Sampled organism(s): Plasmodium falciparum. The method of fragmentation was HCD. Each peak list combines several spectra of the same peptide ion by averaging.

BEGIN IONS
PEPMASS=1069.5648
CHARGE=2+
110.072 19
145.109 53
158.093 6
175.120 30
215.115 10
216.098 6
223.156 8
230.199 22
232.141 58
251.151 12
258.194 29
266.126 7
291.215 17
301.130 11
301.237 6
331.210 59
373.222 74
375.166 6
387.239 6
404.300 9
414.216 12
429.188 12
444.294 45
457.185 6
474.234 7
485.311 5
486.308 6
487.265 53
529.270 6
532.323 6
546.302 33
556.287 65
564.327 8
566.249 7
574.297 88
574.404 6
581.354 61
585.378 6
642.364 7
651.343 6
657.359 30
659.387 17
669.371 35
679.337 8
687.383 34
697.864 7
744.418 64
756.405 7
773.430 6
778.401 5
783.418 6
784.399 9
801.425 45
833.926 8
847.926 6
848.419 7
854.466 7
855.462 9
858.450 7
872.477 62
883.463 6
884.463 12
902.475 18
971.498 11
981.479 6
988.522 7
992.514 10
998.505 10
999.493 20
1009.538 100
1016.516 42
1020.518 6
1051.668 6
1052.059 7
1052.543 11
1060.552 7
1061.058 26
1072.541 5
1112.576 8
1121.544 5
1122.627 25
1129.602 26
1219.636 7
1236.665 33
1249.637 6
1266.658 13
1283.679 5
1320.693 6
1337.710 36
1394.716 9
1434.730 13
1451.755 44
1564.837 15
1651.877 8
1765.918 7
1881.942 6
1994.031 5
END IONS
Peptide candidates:
- [+144.1021]-IDNSLNTNIHQYHIVGR [0.99]
PTMs: an iTRAQ 4-plex tag on the N-terminus
Bond coverage: 16 of 16
Residues whose order the peaks leave open: none
Ions assigned: y1 at 175.120 | y2 at 232.141 | y3 at 331.210 | y4 at 444.294 | y5 at 581.354 | y6 at 744.418 | y7 at 872.477 | y8 at 1009.538 | y9 at 1122.627 | y10 at 1236.665 | y11 at 1337.710 | y12 at 1451.755 | y13 at 1564.837 | y14 at 1651.877 | y15 at 1765.918 | y15++ at 883.463 | b1 at 258.194 | b2 at 373.222 | b3 at 487.265 | b4 at 574.297 | b5 at 687.383 | b6 at 801.425 | b7 at 902.475 | b8 at 1016.516 | b9 at 1129.602 | b10 at 1266.658 | b11 at 1394.716 | b11++ at 697.864 | b13++ at 847.926 | y1-NH3 at 158.093 | y2-NH3 at 215.115 | y5-NH3 at 564.327 | y8-NH3 at 992.514 | y10-NH3 at 1219.636 | y11-NH3 at 1320.693 | y12-NH3 at 1434.730 | b4-H2O at 556.287 | b6-H2O at 783.418 | b6-NH3 at 784.399 | b7-H2O at 884.463 | b8-H2O at 998.505 | b8-NH3 at 999.493 | b9-NH3 at 1112.576 | b10-NH3 at 1249.637 | a1 at 230.199 | a4 at 546.302 | a5 at 659.387 | a6 at 773.430 | a8 at 988.522 | p-NH3++ at 1061.058 | internal NT at 216.098 | internal IH-CO at 223.156 | internal IH at 251.151 | internal HQ at 266.126 | internal YH at 301.130 | internal YHI at 414.216 | internal HQY at 429.188 | internal HQYH at 566.249 | immonium H at 110.072 | intact tag at 145.109 | b13++ iso1 at 848.419